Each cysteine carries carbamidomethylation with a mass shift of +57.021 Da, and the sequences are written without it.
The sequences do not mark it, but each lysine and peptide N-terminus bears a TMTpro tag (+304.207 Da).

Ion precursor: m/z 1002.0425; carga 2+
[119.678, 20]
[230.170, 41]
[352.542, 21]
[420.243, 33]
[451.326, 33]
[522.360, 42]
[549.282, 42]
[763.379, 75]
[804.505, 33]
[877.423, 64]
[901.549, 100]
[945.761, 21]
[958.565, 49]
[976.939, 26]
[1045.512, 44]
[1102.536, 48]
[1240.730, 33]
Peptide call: DEVDGGPAGPPGGAAK (confidence 99%)
Modifications: only the fixed ones | Elemental formula: C74[13C]14H141N19[15N]4O29 | Calculated monoisotopic mass: 2002.0617 Da | Intensity explained: 73% | Bonds covered: 8 of 15 | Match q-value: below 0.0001 | Neutral mass: 2002.070 Da
Fragment assignments: b1 (420.24) | y1 (451.33) | y2 (522.36) | b2 (549.28) | b4 (763.38) | b6 (877.42) | y7 (901.55) | y8 (958.57) | b8 (1045.51) | b9 (1102.54)

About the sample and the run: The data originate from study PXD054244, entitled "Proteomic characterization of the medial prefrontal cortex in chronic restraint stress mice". Sample source (organism): Mus musculus. Recorded for this sample: material: medial prefrontal cortex. The proteins underwent trypsin digestion. The peptides were measured on Orbitrap Fusion Lumos.